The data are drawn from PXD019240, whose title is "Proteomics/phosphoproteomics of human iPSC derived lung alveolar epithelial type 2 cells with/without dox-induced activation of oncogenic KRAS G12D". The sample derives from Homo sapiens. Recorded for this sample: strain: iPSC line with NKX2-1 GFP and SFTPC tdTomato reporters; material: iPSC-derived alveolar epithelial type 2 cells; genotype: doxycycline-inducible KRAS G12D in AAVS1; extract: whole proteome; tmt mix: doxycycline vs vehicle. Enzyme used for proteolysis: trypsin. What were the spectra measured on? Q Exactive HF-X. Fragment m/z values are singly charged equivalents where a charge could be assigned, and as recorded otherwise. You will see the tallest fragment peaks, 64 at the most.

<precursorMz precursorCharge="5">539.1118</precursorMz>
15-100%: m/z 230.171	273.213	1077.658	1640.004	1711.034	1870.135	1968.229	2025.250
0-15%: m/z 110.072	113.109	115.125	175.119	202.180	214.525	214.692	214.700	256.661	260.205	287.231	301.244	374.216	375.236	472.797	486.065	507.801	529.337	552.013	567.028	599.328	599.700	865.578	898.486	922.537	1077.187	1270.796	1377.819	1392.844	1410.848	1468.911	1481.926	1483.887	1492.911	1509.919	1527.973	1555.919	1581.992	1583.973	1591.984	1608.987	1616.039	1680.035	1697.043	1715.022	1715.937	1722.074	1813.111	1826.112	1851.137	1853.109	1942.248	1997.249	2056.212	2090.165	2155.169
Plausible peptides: {"EK(+229.16)VTHTQK(+229.16)VVLQQDPQQAR": "80%"}
Observed mass: 2690.523 Da
Explained peaks:
ion	m/z
immonium H	110.07
y1	175.12
whole tag	230.17
y3	374.22
y5	599.33
b8-H2O	1392.84
b8	1410.85
a9	1481.93
b9	1509.92
b10	1608.99
b11	1722.07